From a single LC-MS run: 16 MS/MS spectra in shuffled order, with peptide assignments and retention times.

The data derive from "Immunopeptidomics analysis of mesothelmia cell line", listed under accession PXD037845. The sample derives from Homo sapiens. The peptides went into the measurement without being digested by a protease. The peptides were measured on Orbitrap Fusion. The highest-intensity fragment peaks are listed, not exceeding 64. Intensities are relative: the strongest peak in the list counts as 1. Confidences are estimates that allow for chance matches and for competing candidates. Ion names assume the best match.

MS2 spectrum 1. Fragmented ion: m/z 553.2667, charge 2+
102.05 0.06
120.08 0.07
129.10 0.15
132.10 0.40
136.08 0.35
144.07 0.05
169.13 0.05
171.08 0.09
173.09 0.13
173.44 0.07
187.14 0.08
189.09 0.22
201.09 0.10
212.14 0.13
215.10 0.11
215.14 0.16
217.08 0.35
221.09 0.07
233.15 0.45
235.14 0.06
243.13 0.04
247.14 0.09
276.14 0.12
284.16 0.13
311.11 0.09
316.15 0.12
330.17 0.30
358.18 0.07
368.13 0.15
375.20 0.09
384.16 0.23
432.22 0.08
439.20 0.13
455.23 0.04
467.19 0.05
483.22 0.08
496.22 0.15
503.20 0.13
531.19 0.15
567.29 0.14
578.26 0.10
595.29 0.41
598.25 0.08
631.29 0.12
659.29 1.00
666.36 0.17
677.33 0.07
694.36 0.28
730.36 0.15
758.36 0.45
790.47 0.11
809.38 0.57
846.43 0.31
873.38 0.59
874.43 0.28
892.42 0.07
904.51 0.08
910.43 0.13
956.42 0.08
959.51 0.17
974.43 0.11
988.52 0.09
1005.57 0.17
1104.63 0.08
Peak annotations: 132.10 = y1 | 136.08 = immonium Y | 212.14 = b2-CH4SO | 215.14 = y2-H2O | 233.15 = y2 | 276.14 = b2 | 316.15 = int VDT | 330.17 = y3-H2O | 368.13 = int M[+15.9949]YG | 375.20 = b3-CH4SO | 384.16 = int YGY | 432.22 = b4-CH4SO | 439.20 = b3 | 483.22 = int YGYV | 496.22 = b4 | 531.19 = int M[+15.9949]YGY | 595.29 = b5-CH4SO | 631.29 = a5 | 659.29 = b5 | 694.36 = b6-CH4SO | 730.36 = a6 | 758.36 = b6 | 809.38 = b7-CH4SO | 873.38 = b7 | 910.43 = b8-CH4SO | 956.42 = b8-H2O | 974.43 = b8
Interpretation: KM[+15.9949]YGYVDTL [0.99]
Recorded at 47.2 min

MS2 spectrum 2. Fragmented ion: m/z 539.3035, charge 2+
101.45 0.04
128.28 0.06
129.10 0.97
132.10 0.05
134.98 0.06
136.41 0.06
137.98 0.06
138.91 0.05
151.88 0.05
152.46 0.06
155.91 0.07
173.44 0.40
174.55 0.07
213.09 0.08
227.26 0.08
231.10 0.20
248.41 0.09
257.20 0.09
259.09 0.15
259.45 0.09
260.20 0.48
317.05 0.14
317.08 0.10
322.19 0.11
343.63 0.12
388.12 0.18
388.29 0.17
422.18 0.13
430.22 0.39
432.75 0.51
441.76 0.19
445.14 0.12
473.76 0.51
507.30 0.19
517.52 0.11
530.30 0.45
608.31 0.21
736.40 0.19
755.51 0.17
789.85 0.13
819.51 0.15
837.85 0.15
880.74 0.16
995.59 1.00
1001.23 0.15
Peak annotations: 132.10 = y1 | 231.10 = a2 | 259.09 = b2 | 260.20 = y2 | 388.12 = b3-H2O | 388.29 = y3 | 445.14 = b4-H2O | 473.76 = b8(2+) | 507.30 = prec-CH4SO(2+) | 530.30 = prec-H2O(2+) | 755.51 = y7-CH4SO | 819.51 = y7
Interpretation: EEM[+15.9949]GKVKKI [0.98]
Recorded at 19.0 min

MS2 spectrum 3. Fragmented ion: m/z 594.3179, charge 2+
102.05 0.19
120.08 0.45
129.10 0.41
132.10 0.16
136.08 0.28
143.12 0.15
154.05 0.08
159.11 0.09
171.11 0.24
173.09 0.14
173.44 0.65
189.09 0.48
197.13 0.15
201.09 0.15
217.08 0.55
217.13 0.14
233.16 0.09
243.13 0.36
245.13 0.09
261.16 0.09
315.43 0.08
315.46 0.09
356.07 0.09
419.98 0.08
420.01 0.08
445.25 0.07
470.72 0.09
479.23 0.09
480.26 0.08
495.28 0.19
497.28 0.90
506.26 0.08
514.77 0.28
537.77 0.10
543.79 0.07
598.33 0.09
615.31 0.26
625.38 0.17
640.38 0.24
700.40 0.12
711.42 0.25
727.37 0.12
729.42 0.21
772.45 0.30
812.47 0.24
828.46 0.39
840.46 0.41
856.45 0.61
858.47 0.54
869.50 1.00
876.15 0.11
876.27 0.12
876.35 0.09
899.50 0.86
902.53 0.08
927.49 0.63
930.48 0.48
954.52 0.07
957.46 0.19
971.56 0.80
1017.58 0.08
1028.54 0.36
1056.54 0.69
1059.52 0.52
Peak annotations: 102.05 = immonium E | 132.10 = y1 | 189.09 = a2 | 217.08 = b2 | 243.13 = y2-H2O | 615.31 = b5 | 711.42 = y6-H2O | 729.42 = y6 | 828.46 = a7 | 840.46 = y7-H2O | 856.45 = b7 | 858.47 = y7 | 899.50 = a8 | 927.49 = b8 | 954.52 = y8-NH3 | 971.56 = y8 | 1028.54 = a9 | 1056.54 = b9
Interpretation: SEIERLQAEI [0.99]
Recorded at 62.5 min

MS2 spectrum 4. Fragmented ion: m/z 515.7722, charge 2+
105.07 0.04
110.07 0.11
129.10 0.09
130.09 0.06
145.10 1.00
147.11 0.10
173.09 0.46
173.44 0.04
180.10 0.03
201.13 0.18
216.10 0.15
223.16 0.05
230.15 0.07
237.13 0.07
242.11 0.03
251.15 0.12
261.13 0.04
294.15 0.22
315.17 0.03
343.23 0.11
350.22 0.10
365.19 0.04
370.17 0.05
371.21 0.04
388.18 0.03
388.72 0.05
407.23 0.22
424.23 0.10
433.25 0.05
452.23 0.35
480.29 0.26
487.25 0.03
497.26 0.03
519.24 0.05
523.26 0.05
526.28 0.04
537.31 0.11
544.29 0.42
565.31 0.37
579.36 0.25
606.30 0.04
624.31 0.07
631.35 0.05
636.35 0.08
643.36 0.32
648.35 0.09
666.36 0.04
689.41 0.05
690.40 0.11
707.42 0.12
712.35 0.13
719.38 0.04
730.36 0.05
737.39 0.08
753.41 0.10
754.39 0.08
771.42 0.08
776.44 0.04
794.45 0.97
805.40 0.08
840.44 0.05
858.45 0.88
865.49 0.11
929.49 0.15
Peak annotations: 110.07 = immonium H | 129.10 = y1-H2O | 130.09 = y1-NH3 | 145.10 = a2 | 147.11 = y1 | 173.09 = b2 | 216.10 = int SQ | 223.16 = int HL-CO | 230.15 = y2-CH4SO | 237.13 = int VH | 242.11 = b3-H2O | 251.15 = int HL | 261.13 = int LM[+15.9949] | 294.15 = y2 | 315.17 = int SQV | 343.23 = y3-CH4SO | 350.22 = int VHL | 365.19 = int QVH | 370.17 = b4-H2O | 388.18 = b4 | 407.23 = y3 | 452.23 = int SQVH | 480.29 = y4-CH4SO | 487.25 = b5 | 497.26 = int VHLM[+15.9949] | 526.28 = y4-H2O | 544.29 = y4 | 579.36 = y5-CH4SO | 606.30 = b6-H2O | 624.31 = b6 | 643.36 = y5 | 707.42 = y6-CH4SO | 719.38 = b7-H2O | 737.39 = b7 | 754.39 = y6-NH3 | 771.42 = y6 | 794.45 = y7-CH4SO | 840.44 = y7-H2O | 858.45 = y7 | 865.49 = y8-CH4SO | 929.49 = y8
Interpretation: TASQVHLM[+15.9949]K [0.99]
Recorded at 20.0 min

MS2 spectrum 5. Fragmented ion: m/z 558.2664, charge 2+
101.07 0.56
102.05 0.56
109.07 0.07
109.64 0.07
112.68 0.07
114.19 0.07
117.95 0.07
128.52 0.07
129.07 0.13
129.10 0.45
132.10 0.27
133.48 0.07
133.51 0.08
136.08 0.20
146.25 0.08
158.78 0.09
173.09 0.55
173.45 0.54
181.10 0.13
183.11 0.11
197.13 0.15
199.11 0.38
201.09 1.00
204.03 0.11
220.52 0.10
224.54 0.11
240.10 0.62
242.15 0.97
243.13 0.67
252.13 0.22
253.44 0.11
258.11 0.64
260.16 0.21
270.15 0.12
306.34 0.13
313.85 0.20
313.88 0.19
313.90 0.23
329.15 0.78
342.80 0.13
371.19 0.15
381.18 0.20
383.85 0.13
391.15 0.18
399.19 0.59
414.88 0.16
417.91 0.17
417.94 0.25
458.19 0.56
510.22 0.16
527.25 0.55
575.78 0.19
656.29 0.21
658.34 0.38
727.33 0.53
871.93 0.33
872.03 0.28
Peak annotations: 101.07 = immonium Q | 102.05 = immonium E | 132.10 = y1 | 173.09 = a2 | 201.09 = b2 | 242.15 = y2-H2O | 243.13 = y2-NH3 | 252.13 = int PTA-H2O | 260.16 = y2 | 270.15 = int PTA | 329.15 = b3 | 371.19 = y3-H2O | 399.19 = int EPTA | 458.19 = b4 | 527.25 = int PTAEQ | 656.29 = b6 | 658.34 = y6 | 727.33 = b7
Interpretation: AEQEPTAEQL [0.99]
Recorded at 41.6 min

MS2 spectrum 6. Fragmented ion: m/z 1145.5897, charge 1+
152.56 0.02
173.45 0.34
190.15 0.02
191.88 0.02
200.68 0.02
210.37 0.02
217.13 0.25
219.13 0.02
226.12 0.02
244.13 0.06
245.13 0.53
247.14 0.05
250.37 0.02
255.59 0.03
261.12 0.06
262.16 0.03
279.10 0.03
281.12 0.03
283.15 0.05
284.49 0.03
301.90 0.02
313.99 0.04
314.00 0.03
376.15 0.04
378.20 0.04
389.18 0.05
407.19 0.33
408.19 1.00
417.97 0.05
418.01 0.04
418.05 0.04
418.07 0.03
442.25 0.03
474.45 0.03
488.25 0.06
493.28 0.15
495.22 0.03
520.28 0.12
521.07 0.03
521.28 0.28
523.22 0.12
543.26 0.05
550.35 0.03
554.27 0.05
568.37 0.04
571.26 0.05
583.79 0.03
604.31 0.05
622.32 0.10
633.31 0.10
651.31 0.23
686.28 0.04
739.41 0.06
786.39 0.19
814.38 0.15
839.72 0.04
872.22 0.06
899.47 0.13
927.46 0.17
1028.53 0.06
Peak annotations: 219.13 = y2 | 244.13 = b2 | 407.19 = b3 | 633.31 = b5-H2O | 651.31 = b5 | 739.41 = y6 | 786.39 = a6 | 814.38 = b6 | 899.47 = a7 | 927.46 = b7
Interpretation: KDYPFYLTV [0.99]
Recorded at 103.3 min

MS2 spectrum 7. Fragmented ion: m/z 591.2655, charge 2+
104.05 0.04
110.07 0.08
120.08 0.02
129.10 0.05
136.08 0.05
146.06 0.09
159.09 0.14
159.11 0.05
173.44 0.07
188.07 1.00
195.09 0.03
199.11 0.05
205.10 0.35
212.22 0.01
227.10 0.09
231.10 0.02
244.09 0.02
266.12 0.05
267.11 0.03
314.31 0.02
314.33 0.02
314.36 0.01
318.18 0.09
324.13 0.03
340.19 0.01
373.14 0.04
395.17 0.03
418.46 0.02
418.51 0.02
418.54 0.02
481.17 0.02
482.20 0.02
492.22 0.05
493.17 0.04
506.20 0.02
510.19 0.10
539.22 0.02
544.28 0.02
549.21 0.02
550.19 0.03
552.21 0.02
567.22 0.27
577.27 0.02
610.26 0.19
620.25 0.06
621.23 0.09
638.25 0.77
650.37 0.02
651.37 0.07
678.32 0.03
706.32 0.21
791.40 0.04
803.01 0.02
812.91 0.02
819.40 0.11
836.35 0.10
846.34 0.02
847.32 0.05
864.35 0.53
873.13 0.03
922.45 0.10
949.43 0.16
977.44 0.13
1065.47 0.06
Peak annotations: 110.07 = immonium H | 159.09 = immonium W | 195.09 = int HG | 199.11 = int PE-CO | 205.10 = y1 | 227.10 = int PE | 244.09 = b2 | 266.12 = int HGA | 267.11 = int EH | 318.18 = y2 | 324.13 = int EHG | 340.19 = int PEL | 373.14 = b3 | 395.17 = int EHGA | 482.20 = a4 | 493.17 = b4-NH3 | 510.19 = b4 | 539.22 = a5 | 544.28 = y4 | 549.21 = b5-H2O | 550.19 = b5-NH3 | 567.22 = b5 | 610.26 = a6 | 620.25 = b6-H2O | 621.23 = b6-NH3 | 638.25 = b6 | 836.35 = a8 | 846.34 = b8-H2O | 847.32 = b8-NH3 | 864.35 = b8 | 977.44 = b9
Interpretation: NEEHGAPELW [0.99]
Recorded at 52.7 min

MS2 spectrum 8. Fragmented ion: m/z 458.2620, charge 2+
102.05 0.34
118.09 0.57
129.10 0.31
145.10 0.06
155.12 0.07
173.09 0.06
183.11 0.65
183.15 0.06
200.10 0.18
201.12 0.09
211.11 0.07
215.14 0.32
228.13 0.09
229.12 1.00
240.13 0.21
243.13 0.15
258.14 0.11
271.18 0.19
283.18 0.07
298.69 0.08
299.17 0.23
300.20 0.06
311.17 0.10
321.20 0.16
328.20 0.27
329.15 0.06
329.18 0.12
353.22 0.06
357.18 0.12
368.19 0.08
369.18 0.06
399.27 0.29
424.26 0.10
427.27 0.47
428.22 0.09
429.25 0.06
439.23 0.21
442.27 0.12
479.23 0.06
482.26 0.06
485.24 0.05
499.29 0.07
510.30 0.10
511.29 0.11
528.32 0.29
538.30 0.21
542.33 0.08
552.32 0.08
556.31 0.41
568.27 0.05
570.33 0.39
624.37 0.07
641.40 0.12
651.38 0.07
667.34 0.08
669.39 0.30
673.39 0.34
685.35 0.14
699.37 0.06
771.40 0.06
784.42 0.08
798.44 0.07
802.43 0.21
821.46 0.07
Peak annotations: 102.05 = immonium E | 118.09 = y1 | 200.10 = int AGA | 215.14 = a2 | 228.13 = int GAV | 229.12 = y2-H2O | 243.13 = b2 | 299.17 = int AGAV | 311.17 = int EKA-H2O | 328.20 = int KAGA | 329.18 = int EKA | 353.22 = b3-H2O | 357.18 = int GAVE | 424.26 = b4-H2O | 442.27 = b4 | 482.26 = b5-NH3 | 499.29 = b5 | 542.33 = a6 | 552.32 = b6-H2O | 570.33 = b6 | 641.40 = a7 | 651.38 = b7-H2O | 669.39 = b7 | 673.39 = y7 | 784.42 = y8-H2O | 798.44 = b8 | 802.43 = y8
Interpretation: IEKAGAVEV [0.99]
Recorded at 29.5 min

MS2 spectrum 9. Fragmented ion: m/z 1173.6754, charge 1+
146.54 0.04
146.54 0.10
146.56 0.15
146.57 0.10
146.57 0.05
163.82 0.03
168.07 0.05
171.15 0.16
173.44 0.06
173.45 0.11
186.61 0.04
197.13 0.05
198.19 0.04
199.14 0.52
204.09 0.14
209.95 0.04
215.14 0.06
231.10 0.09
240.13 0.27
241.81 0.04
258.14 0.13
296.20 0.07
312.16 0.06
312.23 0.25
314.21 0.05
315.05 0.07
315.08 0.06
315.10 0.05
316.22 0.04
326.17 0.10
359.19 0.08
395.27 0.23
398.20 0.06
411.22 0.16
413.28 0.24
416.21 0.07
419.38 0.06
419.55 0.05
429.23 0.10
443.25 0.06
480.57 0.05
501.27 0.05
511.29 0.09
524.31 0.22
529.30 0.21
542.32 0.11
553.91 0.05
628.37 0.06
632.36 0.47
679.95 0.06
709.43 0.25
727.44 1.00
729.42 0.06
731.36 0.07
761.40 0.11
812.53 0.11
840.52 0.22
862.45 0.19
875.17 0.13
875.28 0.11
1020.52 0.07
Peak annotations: 171.15 = a2 | 197.13 = int IT-H2O | 199.14 = b2 | 215.14 = int IT | 231.10 = int TE | 240.13 = int EK-H2O | 258.14 = int EK | 296.20 = int VIT-H2O | 312.23 = b3 | 314.21 = int VIT | 359.19 = int TEK | 413.28 = b4 | 416.21 = int TEKG | 429.23 = y4-H2O | 443.25 = int VITE | 524.31 = b5-H2O | 542.32 = b5 | 632.36 = y6 | 709.43 = b7-H2O | 727.44 = b7 | 761.40 = y7 | 812.53 = a8 | 840.52 = b8 | 862.45 = y8
Interpretation: VVITEKGISDL [0.99]
Recorded at 59.5 min

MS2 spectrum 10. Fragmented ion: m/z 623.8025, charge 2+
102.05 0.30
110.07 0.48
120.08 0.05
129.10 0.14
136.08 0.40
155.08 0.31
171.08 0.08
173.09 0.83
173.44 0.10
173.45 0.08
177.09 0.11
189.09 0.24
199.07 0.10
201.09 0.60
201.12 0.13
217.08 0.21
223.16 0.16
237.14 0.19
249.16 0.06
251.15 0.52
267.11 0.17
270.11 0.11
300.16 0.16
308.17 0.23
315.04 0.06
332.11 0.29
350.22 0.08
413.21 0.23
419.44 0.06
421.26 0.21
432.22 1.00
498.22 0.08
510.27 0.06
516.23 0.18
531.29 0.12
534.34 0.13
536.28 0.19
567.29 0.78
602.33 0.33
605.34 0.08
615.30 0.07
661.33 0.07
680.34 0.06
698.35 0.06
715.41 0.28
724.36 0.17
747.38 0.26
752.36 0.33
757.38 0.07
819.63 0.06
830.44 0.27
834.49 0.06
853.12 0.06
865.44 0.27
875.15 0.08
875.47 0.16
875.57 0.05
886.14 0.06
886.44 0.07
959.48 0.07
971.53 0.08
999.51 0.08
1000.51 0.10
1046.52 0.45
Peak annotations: 102.05 = immonium E | 110.07 = immonium H | 136.08 = immonium Y | 173.09 = a2 | 201.09 = b2 | 270.11 = b3-H2O | 300.16 = int DLA | 308.17 = int AVH | 332.11 = int SED | 350.22 = int VHL | 421.26 = int LAVH | 432.22 = y3 | 531.29 = y4 | 602.33 = y5 | 715.41 = y6 | 830.44 = y7 | 959.48 = y8 | 1046.52 = y9
Interpretation: AESEDLAVHLY [0.99]
Recorded at 59.8 min

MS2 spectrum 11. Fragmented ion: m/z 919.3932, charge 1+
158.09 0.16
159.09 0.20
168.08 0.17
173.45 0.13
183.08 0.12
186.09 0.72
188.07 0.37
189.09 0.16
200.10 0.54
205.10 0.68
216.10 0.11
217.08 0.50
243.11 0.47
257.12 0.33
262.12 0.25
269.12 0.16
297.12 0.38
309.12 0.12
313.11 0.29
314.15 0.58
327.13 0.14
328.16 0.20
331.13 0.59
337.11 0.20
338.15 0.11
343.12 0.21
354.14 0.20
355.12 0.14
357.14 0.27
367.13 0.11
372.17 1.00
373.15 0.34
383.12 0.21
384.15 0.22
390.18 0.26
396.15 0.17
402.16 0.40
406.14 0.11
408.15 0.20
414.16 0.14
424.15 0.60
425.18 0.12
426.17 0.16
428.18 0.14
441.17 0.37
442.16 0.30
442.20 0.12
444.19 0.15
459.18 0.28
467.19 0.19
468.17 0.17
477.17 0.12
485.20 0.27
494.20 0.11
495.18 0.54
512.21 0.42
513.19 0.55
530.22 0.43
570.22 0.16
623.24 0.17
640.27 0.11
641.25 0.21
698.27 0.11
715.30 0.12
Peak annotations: 159.09 = immonium W | 189.09 = a2 | 200.10 = int AGA | 205.10 = y1 | 217.08 = b2 | 243.11 = int NAG | 257.12 = int GAQ | 262.12 = y2 | 314.15 = int NAGA | 328.16 = int AGAQ | 331.13 = b3 | 372.17 = y3-H2O | 384.15 = b4-H2O | 390.18 = y3 | 402.16 = b4 | 441.17 = b5-H2O | 442.16 = b5-NH3 | 444.19 = y4-NH3 | 459.18 = b5 | 512.21 = b6-H2O | 513.19 = b6-NH3 | 530.22 = b6 | 640.27 = b7-H2O | 641.25 = b7-NH3 | 698.27 = b8-NH3 | 715.30 = b8
Interpretation: SENAGAQGW [0.99]
Recorded at 38.5 min

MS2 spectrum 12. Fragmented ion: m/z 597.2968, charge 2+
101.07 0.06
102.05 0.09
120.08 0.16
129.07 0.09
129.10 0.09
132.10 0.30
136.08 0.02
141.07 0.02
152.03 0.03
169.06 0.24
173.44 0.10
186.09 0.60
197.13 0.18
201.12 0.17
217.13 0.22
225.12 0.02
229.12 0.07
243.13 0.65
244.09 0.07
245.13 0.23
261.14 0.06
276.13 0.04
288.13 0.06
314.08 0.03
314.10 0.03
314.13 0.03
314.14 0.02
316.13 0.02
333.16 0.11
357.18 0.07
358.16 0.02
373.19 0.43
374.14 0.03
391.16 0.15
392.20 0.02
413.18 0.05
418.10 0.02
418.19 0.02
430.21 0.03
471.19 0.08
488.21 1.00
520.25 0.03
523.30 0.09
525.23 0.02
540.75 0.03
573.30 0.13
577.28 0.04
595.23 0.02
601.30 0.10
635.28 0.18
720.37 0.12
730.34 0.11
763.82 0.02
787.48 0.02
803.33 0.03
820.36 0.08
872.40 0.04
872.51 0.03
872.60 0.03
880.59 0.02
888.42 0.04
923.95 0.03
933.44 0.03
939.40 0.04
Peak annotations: 101.07 = immonium Q | 102.05 = immonium E | 120.08 = immonium F | 132.10 = y1 | 169.06 = b2-NH3 | 186.09 = b2 | 243.13 = y2-H2O | 261.14 = y2 | 316.13 = b3-NH3 | 333.16 = b3 | 357.18 = int QDI | 358.16 = int DIE | 373.19 = int QFP | 391.16 = int FQD | 392.20 = int FPF | 413.18 = b4-NH3 | 430.21 = b4 | 488.21 = int PFQD | 520.25 = int QFPF | 577.28 = b5 | 601.30 = int PFQDI | 730.34 = int PFQDIE | 803.33 = b7-NH3 | 820.36 = b7 | 933.44 = b8
Interpretation: GQFPFQDIEL [0.99]
Recorded at 102.2 min

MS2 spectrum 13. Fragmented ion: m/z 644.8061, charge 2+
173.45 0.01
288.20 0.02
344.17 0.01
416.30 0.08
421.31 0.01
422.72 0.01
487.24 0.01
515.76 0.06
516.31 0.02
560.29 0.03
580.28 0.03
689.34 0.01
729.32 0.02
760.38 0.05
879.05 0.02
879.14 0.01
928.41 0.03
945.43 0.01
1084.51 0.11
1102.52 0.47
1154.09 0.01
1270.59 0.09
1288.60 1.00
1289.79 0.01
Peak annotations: 344.17 = y2-NH3 | 515.76 = y8(2+) | 560.29 = y4 | 580.28 = y9(2+) | 689.34 = y5 | 729.32 = b6 | 760.38 = y6 | 928.41 = b8 | 1084.51 = b9 | 1288.60 = prec
Interpretation: EENRAEAQRW [0.99]
Recorded at 24.0 min

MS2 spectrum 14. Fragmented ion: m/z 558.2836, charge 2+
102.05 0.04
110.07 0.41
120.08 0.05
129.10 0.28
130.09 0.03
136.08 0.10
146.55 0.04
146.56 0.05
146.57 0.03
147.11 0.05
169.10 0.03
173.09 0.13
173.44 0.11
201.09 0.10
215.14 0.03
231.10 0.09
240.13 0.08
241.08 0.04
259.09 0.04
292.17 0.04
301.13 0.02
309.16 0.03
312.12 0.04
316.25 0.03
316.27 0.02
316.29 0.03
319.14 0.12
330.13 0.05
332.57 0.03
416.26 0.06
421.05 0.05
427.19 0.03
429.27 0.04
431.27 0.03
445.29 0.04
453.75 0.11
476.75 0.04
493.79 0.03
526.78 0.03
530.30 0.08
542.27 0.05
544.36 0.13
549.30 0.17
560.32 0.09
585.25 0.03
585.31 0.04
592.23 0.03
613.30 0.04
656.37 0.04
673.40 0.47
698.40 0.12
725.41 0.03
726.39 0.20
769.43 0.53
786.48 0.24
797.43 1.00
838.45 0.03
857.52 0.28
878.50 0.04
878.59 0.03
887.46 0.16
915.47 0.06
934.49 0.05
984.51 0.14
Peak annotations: 102.05 = immonium E | 110.07 = immonium H | 136.08 = immonium Y | 173.09 = a2 | 201.09 = b2 | 301.13 = y2-H2O | 319.14 = y2 | 542.27 = b5 | 585.31 = a6 | 613.30 = b6 | 698.40 = a7 | 726.39 = b7 | 769.43 = a8 | 797.43 = b8 | 915.47 = y8 | 934.49 = b9
Interpretation: AEANRALAHY [0.99]
Recorded at 25.3 min

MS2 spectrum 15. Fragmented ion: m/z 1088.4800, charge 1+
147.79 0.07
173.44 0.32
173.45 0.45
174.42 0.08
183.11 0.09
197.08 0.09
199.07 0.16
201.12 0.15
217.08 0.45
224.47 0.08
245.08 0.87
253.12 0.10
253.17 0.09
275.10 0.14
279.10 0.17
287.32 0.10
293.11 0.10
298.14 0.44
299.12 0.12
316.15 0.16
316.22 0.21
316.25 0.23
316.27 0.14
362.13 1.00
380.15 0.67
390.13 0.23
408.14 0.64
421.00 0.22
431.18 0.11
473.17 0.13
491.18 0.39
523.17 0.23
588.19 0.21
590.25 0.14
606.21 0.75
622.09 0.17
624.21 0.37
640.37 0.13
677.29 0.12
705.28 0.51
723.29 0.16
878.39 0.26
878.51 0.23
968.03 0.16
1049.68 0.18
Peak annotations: 183.11 = int TV-H2O | 201.12 = int TV | 217.08 = a2 | 245.08 = b2 | 253.12 = y2 | 275.10 = int EY-H2O | 279.10 = int YD | 293.11 = int EY | 298.14 = int DTV-H2O | 316.15 = int DTV | 380.15 = a3 | 408.14 = b3 | 523.17 = b4 | 606.21 = b5-H2O | 624.21 = b5 | 705.28 = b6-H2O | 723.29 = b6
Interpretation: DEYDTVLAY [0.99]
Recorded at 84.1 min

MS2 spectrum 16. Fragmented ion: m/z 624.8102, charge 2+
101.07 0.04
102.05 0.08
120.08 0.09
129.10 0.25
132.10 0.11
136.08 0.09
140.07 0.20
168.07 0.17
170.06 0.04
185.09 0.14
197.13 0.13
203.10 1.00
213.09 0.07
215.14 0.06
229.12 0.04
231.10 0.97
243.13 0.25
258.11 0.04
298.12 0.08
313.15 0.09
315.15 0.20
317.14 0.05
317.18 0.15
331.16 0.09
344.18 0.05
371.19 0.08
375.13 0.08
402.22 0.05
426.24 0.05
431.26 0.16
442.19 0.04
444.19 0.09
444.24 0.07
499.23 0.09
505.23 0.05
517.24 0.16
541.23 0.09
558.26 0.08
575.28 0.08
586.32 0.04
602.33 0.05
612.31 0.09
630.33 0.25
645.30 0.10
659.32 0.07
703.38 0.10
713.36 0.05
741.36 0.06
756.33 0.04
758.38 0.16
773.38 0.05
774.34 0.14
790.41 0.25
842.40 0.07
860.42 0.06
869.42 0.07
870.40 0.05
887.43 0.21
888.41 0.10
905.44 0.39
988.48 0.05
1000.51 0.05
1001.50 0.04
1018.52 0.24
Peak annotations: 101.07 = immonium Q | 102.05 = immonium E | 132.10 = y1 | 203.10 = a2 | 213.09 = b2-H2O | 229.12 = int ID | 231.10 = b2 | 243.13 = y2-H2O | 258.11 = int QE | 313.15 = int DSK-H2O | 315.15 = int WQ | 331.16 = int DSK | 344.18 = b3 | 371.19 = y3-H2O | 402.22 = int SKW | 444.19 = int WQE | 444.24 = int IDSK | 517.24 = int DSKW | 558.26 = y4-NH3 | 575.28 = y4 | 703.38 = y5 | 773.38 = y6-NH3 | 790.41 = y6 | 842.40 = b7-H2O | 860.42 = b7 | 887.43 = y7-H2O | 888.41 = y7-NH3 | 905.44 = y7 | 988.48 = b8 | 1000.51 = y8-H2O | 1001.50 = y8-NH3 | 1018.52 = y8
Interpretation: TEIDSKWQEL [0.99]
Recorded at 56.8 min